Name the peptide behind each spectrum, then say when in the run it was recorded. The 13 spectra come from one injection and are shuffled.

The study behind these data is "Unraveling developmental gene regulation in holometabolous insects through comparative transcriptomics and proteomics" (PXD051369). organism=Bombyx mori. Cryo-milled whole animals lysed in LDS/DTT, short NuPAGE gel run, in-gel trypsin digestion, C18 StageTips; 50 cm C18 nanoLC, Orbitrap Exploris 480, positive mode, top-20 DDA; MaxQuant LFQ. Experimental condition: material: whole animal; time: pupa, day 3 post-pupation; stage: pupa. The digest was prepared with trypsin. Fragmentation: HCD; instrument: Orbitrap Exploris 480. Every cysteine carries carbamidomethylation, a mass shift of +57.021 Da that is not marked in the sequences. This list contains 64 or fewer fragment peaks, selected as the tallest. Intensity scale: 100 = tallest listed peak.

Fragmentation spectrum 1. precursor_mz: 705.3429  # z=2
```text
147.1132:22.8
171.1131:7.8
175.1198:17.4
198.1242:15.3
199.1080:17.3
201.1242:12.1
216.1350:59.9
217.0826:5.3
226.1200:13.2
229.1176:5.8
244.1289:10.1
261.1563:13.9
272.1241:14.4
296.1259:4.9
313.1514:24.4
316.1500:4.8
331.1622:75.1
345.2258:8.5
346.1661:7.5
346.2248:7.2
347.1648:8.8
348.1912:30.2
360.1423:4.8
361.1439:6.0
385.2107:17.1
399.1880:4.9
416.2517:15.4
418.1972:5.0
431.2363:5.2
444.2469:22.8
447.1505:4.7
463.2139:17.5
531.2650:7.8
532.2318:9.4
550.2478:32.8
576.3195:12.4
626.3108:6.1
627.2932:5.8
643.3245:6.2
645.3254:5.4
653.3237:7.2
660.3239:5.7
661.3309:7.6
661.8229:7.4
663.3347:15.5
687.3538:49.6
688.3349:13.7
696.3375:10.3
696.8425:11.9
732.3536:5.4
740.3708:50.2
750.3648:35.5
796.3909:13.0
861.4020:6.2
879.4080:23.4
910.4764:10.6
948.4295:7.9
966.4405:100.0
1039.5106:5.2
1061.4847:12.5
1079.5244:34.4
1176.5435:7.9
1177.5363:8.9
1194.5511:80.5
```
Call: SKDISESLSDSNK - 99%
Fragment matches: 966.4405: y9, 1194.5511: y11, 331.1622: b3, 216.1350: b2, 750.3648: y7, 1079.5244: y10, 550.2478: y5, 348.1912: y3, 313.1514: b3-H2O, 879.4080: y8, 147.1132: y1, 444.2469: b4, 463.2139: y4, 199.1080: b2-NH3, 663.3347: y6, 416.2517: a4, 198.1242: b2-H2O, 261.1563: y2, 201.1242: internal-IS, 696.8425: prec-H2O^2 13C, 696.3375: prec-H2O^2, 244.1289: y2-NH3, 948.4295: y9-H2O, 1176.5435: y11-H2O, 531.2650: y10-H2O^2, 661.8229: y12^2, 861.4020: y8-H2O, 229.1176: internal-DI, 660.3239: b6, 732.3536: y7-H2O, 645.3254: y6-H2O, 217.0826: internal-SE, 316.1500: internal-DIS
Eluted at 32.8 min

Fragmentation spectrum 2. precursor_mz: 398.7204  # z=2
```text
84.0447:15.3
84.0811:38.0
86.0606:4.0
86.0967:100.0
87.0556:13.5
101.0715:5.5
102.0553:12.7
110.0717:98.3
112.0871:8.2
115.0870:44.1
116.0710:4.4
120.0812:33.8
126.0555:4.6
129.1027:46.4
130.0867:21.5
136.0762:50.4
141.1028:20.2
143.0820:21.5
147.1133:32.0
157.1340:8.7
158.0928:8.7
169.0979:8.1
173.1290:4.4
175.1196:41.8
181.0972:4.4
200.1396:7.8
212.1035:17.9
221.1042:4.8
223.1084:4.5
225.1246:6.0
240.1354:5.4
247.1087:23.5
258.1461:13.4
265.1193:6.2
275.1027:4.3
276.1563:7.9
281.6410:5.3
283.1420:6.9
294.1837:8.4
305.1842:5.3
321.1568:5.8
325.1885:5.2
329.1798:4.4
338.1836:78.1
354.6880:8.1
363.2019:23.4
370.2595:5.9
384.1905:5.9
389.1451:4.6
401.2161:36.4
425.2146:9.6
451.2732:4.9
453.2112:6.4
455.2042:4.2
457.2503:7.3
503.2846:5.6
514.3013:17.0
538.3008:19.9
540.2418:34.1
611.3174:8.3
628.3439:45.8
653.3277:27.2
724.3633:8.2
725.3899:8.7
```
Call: APNLPER - 98%
Fragment matches: 86.0967: imm. L/I, 628.3439: y5, 175.1196: y1, 401.2161: y3, 363.2019: y6^2, 141.1028: a2, 514.3013: y4, 84.0447: imm. E-H2O, 87.0556: imm. N, 102.0553: imm. E, 158.0928: y1-NH3, 725.3899: y6, 611.3174: y5-NH3, 112.0871: imm. R-NH3, 169.0979: b2, 354.6880: y6-NH3^2, 283.1420: b3, 384.1905: y3-NH3, 325.1885: internal-PNL
Likely also present: AALSDYR, charge 2, m/z 398.20; its peaks: 143.0820: b2, 338.1836: y2, 453.2112: y3, 540.2418: y4, 653.3277: y5, 724.3633: y6
Eluted at 35.8 min

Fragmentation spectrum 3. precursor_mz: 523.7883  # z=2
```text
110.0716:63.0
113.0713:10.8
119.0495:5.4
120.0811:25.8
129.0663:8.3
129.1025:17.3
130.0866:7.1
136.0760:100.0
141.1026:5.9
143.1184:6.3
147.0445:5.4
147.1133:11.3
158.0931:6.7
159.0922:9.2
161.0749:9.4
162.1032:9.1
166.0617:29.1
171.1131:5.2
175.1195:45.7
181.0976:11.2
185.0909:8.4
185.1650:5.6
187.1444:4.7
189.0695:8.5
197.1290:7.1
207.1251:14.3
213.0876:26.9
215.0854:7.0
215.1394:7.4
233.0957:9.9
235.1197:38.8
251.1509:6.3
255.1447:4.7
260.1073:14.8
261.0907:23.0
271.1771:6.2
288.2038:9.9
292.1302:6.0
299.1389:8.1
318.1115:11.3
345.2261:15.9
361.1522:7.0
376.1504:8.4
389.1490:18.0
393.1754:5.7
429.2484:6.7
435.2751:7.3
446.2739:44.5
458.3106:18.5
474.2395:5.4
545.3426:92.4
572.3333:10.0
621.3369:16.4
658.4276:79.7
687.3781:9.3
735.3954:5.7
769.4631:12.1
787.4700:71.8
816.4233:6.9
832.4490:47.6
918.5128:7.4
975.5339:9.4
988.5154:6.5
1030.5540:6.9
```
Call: AGMEIVTGIR - 99%
Fragment matches: 545.3426: y5, 658.4276: y6, 787.4700: y7, 175.1195: y1, 446.2739: y4, 389.1490: b4, 345.2261: y3, 260.1073: b3, 769.4631: y7-H2O, 318.1115: internal-GME, 288.2038: y2, 975.5339: y9, 129.0663: b2, 918.5128: y8, 361.1522: a4, 429.2484: y4-NH3, 158.0931: y1-NH3, 271.1771: y2-NH3
Likely also present: YQLHTLENDGLLR, charge 3, m/z 524.61; its peaks: 292.1302: b2, 458.3106: y4, 687.3781: y6, 816.4233: y7, 1030.5540: y9
Eluted at 71.9 min

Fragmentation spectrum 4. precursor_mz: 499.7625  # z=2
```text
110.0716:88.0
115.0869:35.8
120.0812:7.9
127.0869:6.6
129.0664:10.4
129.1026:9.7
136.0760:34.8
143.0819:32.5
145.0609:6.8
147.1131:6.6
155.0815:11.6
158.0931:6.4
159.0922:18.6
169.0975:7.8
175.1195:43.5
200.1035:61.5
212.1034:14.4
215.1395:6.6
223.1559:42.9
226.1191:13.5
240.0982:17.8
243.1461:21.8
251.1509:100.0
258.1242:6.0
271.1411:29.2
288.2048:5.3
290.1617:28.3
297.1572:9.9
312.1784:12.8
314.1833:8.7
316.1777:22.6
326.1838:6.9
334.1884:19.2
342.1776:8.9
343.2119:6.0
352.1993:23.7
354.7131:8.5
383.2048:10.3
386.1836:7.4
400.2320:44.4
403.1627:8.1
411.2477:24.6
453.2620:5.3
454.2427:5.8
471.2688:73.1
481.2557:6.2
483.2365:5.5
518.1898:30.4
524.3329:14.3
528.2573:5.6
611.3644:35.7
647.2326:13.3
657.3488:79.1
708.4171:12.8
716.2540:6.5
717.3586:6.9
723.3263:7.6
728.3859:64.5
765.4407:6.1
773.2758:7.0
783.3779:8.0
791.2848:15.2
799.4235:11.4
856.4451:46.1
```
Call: AAGAAWAGPAR - 99%
Fragment matches: 657.3488: y6, 471.2688: y5, 728.3859: y7, 200.1035: b3, 856.4451: y9, 400.2320: y4, 175.1195: y1, 115.0869: a2, 143.0819: b2, 271.1411: b4, 243.1461: a4, 159.0922: imm. W, 226.1191: internal-AGP, 155.0815: internal-GP, 799.4235: y8, 129.0664: internal-AG, 383.2048: y4-NH3, 297.1572: internal-AGPA, 342.1776: b5, 314.1833: a5, 169.0975: internal-PA, 386.1836: internal-GAAW, 326.1838: y3-NH3, 127.0869: internal-GP-CO, 158.0931: y1-NH3, 258.1242: internal-AW, 343.2119: y3, 454.2427: y5-NH3, 528.2573: b6
Eluted at 43.5 min

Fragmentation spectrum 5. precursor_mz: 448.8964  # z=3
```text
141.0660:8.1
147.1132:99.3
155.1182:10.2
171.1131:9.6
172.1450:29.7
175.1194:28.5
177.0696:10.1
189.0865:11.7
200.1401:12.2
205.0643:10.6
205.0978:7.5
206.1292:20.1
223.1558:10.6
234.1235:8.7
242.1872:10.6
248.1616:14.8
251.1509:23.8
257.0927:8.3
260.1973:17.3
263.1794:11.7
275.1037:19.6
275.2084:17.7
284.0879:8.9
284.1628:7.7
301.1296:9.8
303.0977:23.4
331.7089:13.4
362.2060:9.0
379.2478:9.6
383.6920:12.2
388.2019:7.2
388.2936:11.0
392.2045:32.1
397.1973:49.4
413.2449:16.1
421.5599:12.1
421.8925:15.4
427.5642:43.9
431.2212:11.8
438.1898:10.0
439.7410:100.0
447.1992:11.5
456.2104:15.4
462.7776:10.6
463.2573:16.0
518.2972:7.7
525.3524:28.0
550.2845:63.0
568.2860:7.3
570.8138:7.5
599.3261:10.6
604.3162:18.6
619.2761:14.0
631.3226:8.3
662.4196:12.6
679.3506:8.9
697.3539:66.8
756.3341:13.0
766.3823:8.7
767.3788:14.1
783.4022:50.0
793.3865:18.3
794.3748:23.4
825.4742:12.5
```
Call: M[+15.9949]GSEVYHHLKK - 99%
Fragment matches: 147.1132: y1, 427.5642: prec-CH4SO^3, 525.3524: y4, 275.2084: y2, 413.2449: y6^2, 456.2104: b5-CH4SO, 619.2761: b6-CH4SO, 331.7089: y5^2, 756.3341: b7-CH4SO, 662.4196: y5, 825.4742: y6, 263.1794: y4^2, 388.2936: y3, 205.0643: b2, 462.7776: y7^2, 599.3261: y10^2, 177.0696: a2, 438.1898: internal-YHH, 379.2478: internal-HLK, 141.0660: b2-CH4SO, 518.2972: y8-H2O^2, 570.8138: y9^2
Eluted at 20.5 min

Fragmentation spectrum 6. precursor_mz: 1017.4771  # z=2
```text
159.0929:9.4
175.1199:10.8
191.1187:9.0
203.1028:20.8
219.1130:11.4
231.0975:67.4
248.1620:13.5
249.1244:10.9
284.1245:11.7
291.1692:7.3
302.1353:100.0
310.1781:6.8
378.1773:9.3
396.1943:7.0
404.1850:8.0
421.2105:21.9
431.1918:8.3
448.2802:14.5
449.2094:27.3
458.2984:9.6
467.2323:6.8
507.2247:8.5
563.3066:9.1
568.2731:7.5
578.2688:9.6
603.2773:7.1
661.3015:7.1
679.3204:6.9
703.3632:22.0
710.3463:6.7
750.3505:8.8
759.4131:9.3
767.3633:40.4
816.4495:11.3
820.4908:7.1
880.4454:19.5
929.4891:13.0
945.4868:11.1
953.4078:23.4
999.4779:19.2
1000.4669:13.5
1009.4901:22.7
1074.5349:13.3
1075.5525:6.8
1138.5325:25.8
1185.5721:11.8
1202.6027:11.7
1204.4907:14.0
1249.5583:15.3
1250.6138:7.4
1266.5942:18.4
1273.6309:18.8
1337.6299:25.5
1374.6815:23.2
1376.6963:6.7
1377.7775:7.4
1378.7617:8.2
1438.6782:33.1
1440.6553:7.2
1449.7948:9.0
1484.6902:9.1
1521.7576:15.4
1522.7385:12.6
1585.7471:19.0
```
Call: TEAFFTAQEEIGM[+15.9949]DSLTK - 99%
Fragment matches: 302.1353: b3, 231.0975: b2, 767.3633: y7, 1438.6782: y13, 449.2094: b4, 1138.5325: y10, 1337.6299: y12, 1374.6815: y13-CH4SO, 1009.4901: y9, 703.3632: y7-CH4SO, 421.2105: a4, 203.1028: a2, 880.4454: y8, 1585.7471: y14, 1273.6309: y12-CH4SO, 1266.5942: y11, 1521.7576: y14-CH4SO, 448.2802: y4, 248.1620: y2, 1074.5349: y10-CH4SO, 284.1245: b3-H2O, 219.1130: internal-AF, 816.4495: y8-CH4SO, 945.4868: y9-CH4SO, 249.1244: internal-FT, 578.2688: b5-H2O, 563.3066: y5, 191.1187: internal-AF-CO, 750.3505: b7-H2O, 431.1918: b4-H2O, 396.1943: internal-FFT, 467.2323: internal-AFFT, 710.3463: y6
Eluted at 90.1 min

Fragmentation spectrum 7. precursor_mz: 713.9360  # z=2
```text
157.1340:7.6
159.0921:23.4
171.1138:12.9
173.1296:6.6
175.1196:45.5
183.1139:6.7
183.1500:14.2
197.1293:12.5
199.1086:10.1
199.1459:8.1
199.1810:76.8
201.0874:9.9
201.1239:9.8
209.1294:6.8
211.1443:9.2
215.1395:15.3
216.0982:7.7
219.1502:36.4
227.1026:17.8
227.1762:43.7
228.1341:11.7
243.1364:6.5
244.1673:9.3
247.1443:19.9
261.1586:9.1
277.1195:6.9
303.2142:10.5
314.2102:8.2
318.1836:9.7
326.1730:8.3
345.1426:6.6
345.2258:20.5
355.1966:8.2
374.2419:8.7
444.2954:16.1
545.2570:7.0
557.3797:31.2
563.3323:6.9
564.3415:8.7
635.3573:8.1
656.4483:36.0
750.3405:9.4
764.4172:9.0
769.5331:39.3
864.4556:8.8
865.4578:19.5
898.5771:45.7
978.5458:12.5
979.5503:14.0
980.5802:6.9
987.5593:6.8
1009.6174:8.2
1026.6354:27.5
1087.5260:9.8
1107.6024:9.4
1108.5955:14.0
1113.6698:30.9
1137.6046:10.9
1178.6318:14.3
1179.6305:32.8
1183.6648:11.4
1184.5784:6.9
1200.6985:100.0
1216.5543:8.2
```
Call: LLSSQELVLVAVR - 99%
Fragment matches: 1200.6985: y11, 199.1810: a2, 898.5771: y8, 175.1196: y1, 227.1762: b2, 769.5331: y7, 656.4483: y6, 557.3797: y5, 1113.6698: y10, 1026.6354: y9, 345.2258: y3, 444.2954: y4, 215.1395: internal-EL-CO, 171.1138: internal-VA, 1183.6648: y11-NH3, 201.1239: internal-LS, 1009.6174: y9-NH3, 314.2102: b3, 216.0982: internal-SQ, 183.1139: internal-LS-H2O, 173.1296: internal-LS-CO, 345.1426: internal-SQE, 243.1364: internal-EL
Eluted at 101.9 min

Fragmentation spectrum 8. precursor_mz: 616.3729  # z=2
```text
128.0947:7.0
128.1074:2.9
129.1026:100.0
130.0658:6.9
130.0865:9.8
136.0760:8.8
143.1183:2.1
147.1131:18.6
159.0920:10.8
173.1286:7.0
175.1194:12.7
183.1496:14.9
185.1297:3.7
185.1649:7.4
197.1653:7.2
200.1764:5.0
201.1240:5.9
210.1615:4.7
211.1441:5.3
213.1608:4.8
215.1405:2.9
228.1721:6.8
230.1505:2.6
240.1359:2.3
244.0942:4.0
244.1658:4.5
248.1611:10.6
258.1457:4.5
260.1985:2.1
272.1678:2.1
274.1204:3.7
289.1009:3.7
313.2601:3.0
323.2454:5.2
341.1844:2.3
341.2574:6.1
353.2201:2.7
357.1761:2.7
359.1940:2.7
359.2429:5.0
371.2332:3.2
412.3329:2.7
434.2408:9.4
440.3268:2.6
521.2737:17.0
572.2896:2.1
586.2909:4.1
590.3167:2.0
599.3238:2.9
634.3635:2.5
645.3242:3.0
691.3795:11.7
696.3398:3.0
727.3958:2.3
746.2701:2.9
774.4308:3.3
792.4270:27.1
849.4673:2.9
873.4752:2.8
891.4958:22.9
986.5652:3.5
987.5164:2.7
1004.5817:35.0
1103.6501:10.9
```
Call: KVIVTGISWTK - 99%
Fragment matches: 129.1026: y1-H2O, 1004.5817: y9, 792.4270: y7, 891.4958: y8, 147.1131: y1, 521.2737: y4, 691.3795: y6, 1103.6501: y10, 159.0920: imm. W, 248.1611: y2, 130.0865: y1-NH3, 434.2408: y3, 185.1649: internal-VI-CO, 173.1286: internal-VT-CO, 228.1721: b2, 341.2574: b3, 201.1240: internal-VT, 211.1441: b2-NH3, 323.2454: b3-H2O, 200.1764: a2, 213.1608: internal-VI, 210.1615: b2-H2O, 258.1457: internal-VTG, 274.1204: internal-SW, 986.5652: y9-H2O, 371.2332: internal-IVTG, 313.2601: a3, 359.1940: internal-TGIS, 412.3329: a4, 230.1505: y2-H2O, 440.3268: b4, 634.3635: y5, 240.1359: internal-VTG-H2O
Eluted at 66.9 min

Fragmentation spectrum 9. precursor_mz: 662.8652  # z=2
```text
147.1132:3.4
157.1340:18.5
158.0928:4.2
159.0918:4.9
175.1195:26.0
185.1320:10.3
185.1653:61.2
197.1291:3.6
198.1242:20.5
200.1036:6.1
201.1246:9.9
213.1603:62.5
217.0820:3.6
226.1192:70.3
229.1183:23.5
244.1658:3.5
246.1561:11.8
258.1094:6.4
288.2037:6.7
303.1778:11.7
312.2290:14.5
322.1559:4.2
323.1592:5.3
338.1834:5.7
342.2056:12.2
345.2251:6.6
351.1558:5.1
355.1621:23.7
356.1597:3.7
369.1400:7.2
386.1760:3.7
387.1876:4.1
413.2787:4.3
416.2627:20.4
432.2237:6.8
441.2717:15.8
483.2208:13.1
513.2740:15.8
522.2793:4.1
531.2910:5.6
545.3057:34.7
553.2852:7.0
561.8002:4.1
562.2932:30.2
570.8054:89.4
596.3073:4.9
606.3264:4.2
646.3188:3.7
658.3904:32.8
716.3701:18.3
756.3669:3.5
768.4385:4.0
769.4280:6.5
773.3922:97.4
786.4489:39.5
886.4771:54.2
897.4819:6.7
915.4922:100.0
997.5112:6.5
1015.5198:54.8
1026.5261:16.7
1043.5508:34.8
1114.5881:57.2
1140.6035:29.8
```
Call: LAPQEQIEAVAR - 99%
Fragment matches: 915.4922: y8, 570.8054: y10^2, 226.1192: internal-PQ, 786.4489: y7, 1043.5508: y9, 545.3057: y5, 658.3904: y6, 562.2932: y10-NH3^2, 1140.6035: y10, 175.1195: y1, 355.1621: internal-PQE, 198.1242: internal-PQ-CO, 416.2627: y4, 157.1340: a2, 1026.5261: y9-NH3, 513.2740: y9-H2O^2, 483.2208: internal-PQEQ, 246.1561: y2, 897.4819: y8-H2O, 345.2251: y3, 769.4280: y7-NH3, 258.1094: internal-QE, 596.3073: internal-PQEQI, 158.0928: y1-NH3, 606.3264: y11^2, 522.2793: y9^2, 561.8002: y10-H2O^2, 768.4385: y7-H2O
Eluted at 64.8 min

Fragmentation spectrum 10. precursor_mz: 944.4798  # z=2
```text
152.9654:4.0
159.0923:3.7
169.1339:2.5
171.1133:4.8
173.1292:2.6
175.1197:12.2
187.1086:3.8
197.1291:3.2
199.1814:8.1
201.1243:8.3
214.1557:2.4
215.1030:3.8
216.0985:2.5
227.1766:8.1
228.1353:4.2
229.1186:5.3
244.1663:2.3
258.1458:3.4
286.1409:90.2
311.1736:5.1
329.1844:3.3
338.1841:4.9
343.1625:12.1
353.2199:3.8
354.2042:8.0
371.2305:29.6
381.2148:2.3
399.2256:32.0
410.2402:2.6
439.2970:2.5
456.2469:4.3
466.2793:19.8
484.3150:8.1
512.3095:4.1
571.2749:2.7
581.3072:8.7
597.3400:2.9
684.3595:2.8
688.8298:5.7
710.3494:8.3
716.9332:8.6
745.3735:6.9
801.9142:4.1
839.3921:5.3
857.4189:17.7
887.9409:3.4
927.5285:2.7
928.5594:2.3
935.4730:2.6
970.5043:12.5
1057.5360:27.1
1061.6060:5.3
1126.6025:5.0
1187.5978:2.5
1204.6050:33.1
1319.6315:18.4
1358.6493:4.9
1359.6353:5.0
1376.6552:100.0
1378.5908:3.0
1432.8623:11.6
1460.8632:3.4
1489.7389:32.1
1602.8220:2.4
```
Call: IGDLLGDFSLFEDKYR - 99%
Fragment matches: 1376.6552: y11, 286.1409: b3, 1204.6050: y9, 1489.7389: y12, 399.2256: b4, 371.2305: a4, 1057.5360: y8, 466.2793: y3, 1319.6315: y10, 857.4189: y6, 970.5043: y7, 175.1197: y1, 581.3072: y4, 710.3494: y5, 201.1243: internal-SL, 227.1766: internal-LL, 484.3150: a5, 199.1814: internal-LL-CO, 745.3735: y12^2, 688.8298: y11^2, 229.1186: internal-DL, 1359.6353: y11-NH3, 338.1841: y2, 1358.6493: y11-H2O, 171.1133: b2, 512.3095: b5, 801.9142: y13^2, 258.1458: a3, 887.9409: y15^2, 684.3595: b7, 935.4730: prec-H2O^2, 173.1292: internal-SL-CO, 1602.8220: y13, 381.2148: b4-H2O
Eluted at 110.8 min

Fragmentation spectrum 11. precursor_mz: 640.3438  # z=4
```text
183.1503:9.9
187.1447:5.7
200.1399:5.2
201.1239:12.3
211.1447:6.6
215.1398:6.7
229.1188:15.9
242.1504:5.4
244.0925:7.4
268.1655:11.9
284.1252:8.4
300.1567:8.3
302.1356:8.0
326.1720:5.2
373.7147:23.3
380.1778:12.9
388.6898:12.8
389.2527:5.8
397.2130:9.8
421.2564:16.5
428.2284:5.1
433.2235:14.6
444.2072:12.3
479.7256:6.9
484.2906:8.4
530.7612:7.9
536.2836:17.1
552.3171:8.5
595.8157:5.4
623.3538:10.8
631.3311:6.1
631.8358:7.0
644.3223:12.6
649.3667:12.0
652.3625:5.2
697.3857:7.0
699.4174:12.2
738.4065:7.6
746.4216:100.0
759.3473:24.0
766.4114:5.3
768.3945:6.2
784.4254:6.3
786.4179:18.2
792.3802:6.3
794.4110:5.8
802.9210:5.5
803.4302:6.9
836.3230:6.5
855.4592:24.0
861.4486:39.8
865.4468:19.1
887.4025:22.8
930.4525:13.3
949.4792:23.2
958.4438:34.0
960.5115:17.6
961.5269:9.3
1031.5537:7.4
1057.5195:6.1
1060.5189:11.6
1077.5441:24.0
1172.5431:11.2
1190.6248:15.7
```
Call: LDAKPTASAVEATLIQYYAYNKK - 99%
Fragment matches: 1077.5441: y8, 855.4592: b9, 949.4792: y7, 786.4179: y6, 229.1188: b2, 1190.6248: y9, 201.1239: a2, 1060.5189: y8-NH3, 623.3538: y5, 552.3171: y4, 284.1252: internal-EAT-H2O, 300.1567: b3, 302.1356: internal-EAT, 530.7612: y8-NH3^2, 738.4065: y12^2, 697.3857: b7, 784.4254: b8, 389.2527: y3, 794.4110: y13-NH3^2, 802.9210: y13^2, 595.8157: y9^2, 766.4114: b8-H2O, 652.3625: y10^2, 428.2284: b9^2
Likely also present: VRDLCDQAVDPLDFVR, charge 3, m/z 639.99; its peaks: 421.2564: y3, 484.2906: b4, 536.2836: y4, 644.3223: b5, 649.3667: y5, 746.4216: y6, 759.3473: b6, 861.4486: y7, 887.4025: b7, 958.4438: b8, 1031.5537: y9, 1057.5195: b9, 1172.5431: b10
Eluted at 95.9 min

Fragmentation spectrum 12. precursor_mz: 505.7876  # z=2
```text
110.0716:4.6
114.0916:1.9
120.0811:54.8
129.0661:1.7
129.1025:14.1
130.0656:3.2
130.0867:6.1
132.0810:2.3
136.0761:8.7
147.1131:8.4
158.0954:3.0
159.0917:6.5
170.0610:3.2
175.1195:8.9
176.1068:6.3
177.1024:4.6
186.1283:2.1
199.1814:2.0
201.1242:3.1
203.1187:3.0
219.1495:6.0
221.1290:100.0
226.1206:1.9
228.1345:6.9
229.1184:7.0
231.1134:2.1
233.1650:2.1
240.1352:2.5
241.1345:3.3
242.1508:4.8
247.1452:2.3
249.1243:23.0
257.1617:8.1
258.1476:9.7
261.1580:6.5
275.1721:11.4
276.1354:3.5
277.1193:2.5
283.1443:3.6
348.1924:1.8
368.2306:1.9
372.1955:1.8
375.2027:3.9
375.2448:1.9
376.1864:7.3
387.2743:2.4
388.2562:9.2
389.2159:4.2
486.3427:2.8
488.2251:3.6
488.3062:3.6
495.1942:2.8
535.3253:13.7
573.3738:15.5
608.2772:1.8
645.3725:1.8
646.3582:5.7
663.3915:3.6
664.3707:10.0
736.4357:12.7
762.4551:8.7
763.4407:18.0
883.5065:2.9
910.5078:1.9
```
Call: TFVQFLQK - 99%
Fragment matches: 221.1290: a2, 120.0811: imm. F, 249.1243: b2, 129.1025: y1-H2O, 535.3253: y4, 275.1721: y2, 258.1476: y2-NH3, 388.2562: y3, 762.4551: y6, 147.1131: y1, 257.1617: y2-H2O, 228.1345: internal-VQ, 261.1580: internal-FL, 130.0867: y1-NH3, 219.1495: internal-FV-CO, 646.3582: y5-NH3, 242.1508: internal-LQ, 375.2027: internal-FVQ, 276.1354: internal-QF, 247.1452: internal-FV, 231.1134: b2-H2O, 233.1650: internal-FL-CO, 348.1924: b3
Eluted at 83.7 min

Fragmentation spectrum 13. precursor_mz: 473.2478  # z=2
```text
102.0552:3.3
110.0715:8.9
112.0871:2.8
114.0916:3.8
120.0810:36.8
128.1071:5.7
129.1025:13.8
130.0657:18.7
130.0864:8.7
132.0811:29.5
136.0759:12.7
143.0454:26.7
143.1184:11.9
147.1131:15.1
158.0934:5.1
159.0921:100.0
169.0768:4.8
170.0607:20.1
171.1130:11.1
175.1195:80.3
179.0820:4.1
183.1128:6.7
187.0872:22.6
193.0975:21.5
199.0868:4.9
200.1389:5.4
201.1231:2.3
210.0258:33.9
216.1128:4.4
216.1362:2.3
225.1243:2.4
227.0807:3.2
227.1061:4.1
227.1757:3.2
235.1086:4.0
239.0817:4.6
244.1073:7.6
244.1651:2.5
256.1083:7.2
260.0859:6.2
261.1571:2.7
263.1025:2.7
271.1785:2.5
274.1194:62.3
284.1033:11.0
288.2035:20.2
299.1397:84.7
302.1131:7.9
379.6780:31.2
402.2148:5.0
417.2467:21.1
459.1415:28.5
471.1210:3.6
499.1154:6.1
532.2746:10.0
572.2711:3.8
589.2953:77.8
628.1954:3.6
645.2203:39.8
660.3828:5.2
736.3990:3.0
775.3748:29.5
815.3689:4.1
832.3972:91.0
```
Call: LGWGDELR - 90%
Fragment matches: 159.0921: imm. W, 832.3972: y7, 175.1195: y1, 589.2953: y5, 379.6780: y6-NH3^2, 775.3748: y6, 417.2467: y3, 288.2035: y2, 143.1184: a2, 171.1130: b2, 532.2746: y4, 244.1073: internal-GW, 158.0934: y1-NH3, 216.1128: internal-GW-CO, 815.3689: y7-NH3, 572.2711: y5-NH3, 102.0552: imm. E, 112.0871: imm. R-NH3, 271.1785: y2-NH3
Eluted at 70.9 min